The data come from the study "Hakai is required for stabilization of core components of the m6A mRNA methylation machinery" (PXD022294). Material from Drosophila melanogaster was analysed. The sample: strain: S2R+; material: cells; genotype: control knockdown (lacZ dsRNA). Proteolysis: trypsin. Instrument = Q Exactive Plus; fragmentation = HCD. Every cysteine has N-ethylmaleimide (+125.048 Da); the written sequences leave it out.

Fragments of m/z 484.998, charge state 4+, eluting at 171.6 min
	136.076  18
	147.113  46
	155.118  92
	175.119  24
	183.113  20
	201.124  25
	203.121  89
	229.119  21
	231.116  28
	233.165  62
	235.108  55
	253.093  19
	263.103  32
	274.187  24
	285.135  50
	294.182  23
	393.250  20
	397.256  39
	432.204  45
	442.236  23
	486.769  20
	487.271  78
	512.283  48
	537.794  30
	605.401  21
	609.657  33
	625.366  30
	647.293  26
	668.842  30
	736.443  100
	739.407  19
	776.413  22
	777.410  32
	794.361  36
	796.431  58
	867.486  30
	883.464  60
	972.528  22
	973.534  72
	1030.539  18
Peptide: LFFHFSQFSGNIDHLK
Certainty: 99%
Modifications: none | Theoretical neutral mass: 1935.9632 Da | Bonds covered: 8 of 15 | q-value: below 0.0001 | Residues the ladder does not order: L1-Q7, H14-L15
Interpreted peaks:
147.113,y(1)
397.256,y(3)
512.283,y(4)
625.366,y(5)
739.407,y(6)
796.431,y(7)
883.464,y(8)
442.236,y(8)++
1030.539,y(9)
233.165,a(2)
432.204,int FFH